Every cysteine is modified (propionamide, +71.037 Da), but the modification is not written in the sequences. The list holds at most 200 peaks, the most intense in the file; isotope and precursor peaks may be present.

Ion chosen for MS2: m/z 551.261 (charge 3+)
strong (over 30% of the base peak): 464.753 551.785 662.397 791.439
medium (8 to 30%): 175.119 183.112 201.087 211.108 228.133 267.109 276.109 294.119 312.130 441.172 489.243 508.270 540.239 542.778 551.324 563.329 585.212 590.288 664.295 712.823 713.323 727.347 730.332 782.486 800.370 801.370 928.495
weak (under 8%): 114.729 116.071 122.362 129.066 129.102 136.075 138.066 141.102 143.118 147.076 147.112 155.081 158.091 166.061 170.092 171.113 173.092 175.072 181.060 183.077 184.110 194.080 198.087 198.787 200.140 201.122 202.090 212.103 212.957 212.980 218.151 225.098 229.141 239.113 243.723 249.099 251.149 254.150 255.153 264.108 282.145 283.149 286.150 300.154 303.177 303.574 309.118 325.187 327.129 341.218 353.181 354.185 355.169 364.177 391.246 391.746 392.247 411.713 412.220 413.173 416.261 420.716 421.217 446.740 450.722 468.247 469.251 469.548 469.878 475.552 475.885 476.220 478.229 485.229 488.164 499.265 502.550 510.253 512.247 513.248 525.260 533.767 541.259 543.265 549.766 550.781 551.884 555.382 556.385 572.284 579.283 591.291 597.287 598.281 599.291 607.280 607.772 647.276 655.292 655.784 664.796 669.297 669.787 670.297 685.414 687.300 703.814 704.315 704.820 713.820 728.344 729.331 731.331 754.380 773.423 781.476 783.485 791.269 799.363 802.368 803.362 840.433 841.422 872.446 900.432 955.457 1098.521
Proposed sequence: LNPNDE[Methyl]DIHTANER
Confidence: 0.85
Mods: methylation on E6 | Calculated monoisotopic mass: 1650.7598 Da | Bond coverage: 10 of 13 | Species: Bos taurus | Measured neutral mass: 1650.761 Da
Annotated peaks: 175.119 y1, 489.243 y4, 590.288 y5, 727.347 y6, 364.177 y6(2+), 840.433 y7, 420.716 y7(2+), 955.457 y8, 478.229 y8(2+), 1098.521 y9, 607.280 y10(2+), 664.295 y11(2+), 712.823 y12(2+), 475.552 y12(3+), 228.133 b2, 325.187 b3, 158.091 y1-NH3, 286.150 y2-H2O, 572.284 y5-H2O, 355.169 y6-H2O(2+), 411.713 y7-H2O(2+), 655.292 y11-H2O(2+), 655.784 y11-NH3(2+), 703.814 y12-H2O(2+), 704.315 y12-NH3(2+), 211.108 b2-NH3, 730.332 b13-H2O(2+), 200.140 a2, 327.129 internal PND, 441.172 internal NPND, 488.164 internal NDE[Methyl]D, 585.212 internal PNDE[Methyl]D, 421.217 y7(2+) 13C, 475.885 y12(3+) 13C, 476.220 y12(3+) 13C2, 591.291 y5 13C, 664.796 y11(2+) 13C, 704.820 y12-NH3(2+) 13C, 713.323 y12(2+) 13C, 713.820 y12(2+) 13C2, 728.344 y6 13C

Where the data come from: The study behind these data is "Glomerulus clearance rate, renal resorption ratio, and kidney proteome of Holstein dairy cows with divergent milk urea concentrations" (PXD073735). The sample is from Bos taurus. Recorded for this sample: strain: German Holstein; material: kidney cortex and medulla; medium: total mixed ration, 15% crude protein. Enzymatic digestion was performed using trypsin. The instrument was Q Exactive HF.